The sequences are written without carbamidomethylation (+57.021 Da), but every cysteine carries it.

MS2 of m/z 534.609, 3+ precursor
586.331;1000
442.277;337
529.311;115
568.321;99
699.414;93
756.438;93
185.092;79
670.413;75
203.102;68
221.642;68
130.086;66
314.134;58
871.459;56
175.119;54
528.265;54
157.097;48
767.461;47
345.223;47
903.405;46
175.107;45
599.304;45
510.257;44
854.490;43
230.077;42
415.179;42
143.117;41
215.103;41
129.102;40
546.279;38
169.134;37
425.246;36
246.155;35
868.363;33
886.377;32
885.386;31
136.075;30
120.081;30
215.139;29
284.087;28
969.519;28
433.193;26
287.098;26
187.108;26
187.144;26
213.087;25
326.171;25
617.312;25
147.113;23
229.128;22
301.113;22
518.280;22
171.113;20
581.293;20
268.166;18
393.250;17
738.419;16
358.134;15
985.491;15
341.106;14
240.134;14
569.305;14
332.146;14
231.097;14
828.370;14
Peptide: TTETLANDGLGSPVAR, probability 0.99
Chemical formula: C66H112N20O26
Explained intensity: 80%
Bond coverage: 14 of 15
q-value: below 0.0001
Source protein: Glycoside hydrolase family 125 protein (SMACR_07631, A0A8S8ZT88)
Protein positions: 286-301
Species: Sordaria macrospora
Order taken from the database: none
Assignments: 175.12 y1, 246.16 y2, 345.22 y3, 442.28 y4, 221.64 y4^2, 529.31 y5, 586.33 y6, 699.41 y7, 756.44 y8, 871.46 y9, 203.10 b2, 332.15 b3, 433.19 b4, 546.28 b5, 617.31 b6, 903.41 b9, 229.13 y2-17, 425.25 y4-17, 568.32 y6-18, 569.31 y6-17, 738.42 y8-18, 185.09 b2-18, 314.13 b3-18, 415.18 b4-18, 528.27 b5-18, 599.30 b6-18, 828.37 b8-18, 885.39 b9-18, 886.38 b9-17, 175.11 a2, 518.28 a5, 143.12 int GL-28, 171.11 int GL, 187.14 int TL-28, 213.09 int TE-18, 215.14 int TL, 230.08 int ND, 231.10 int TE, 268.17 int PVA, 287.10 int NDG, 301.11 int AND, 358.13 int ANDG

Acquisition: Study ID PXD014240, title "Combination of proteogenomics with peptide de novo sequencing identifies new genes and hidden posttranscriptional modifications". The analysed material came from Sordaria macrospora. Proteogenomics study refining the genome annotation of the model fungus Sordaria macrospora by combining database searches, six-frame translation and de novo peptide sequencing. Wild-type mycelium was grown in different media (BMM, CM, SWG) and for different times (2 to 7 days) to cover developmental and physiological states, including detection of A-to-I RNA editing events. Experimental condition: strain: R19027 (wild type); genotype: wild type; genome: PRJNA391581; material: mycelium; time: 7 days; medium: BMM liquid medium; method: trypsin digestion, pH 8. Proteins were subjected to digestion with trypsin.